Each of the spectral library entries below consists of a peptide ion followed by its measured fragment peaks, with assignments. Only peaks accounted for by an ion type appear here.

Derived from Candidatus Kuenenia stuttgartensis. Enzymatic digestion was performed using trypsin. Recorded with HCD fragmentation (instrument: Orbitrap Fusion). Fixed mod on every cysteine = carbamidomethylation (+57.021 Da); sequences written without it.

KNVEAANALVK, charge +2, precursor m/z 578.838
129.103 ... 1000 y1-H2O, 130.087 ... 147 y1-NH3, 147.114 ... 344 y1
226.120 ... 127 b2-NH3, 243.147 ... 99 b2, 246.183 ... 215 y2
342.216 ... 92 b3, 399.710 ... 92 b8++, 570.328 ... 226 parent-NH3++
615.386 ... 152 y6, 686.423 ... 302 y7, 727.377 ... 102 b7
781.388 ... 91 b8-NH3, 798.415 ... 246 b8, 815.467 ... 378 y8
911.499 ... 570 b9, 914.536 ... 436 y9, 1010.568 ... 163 b10
1028.579 ... 495 y10
Posterior probability: 99%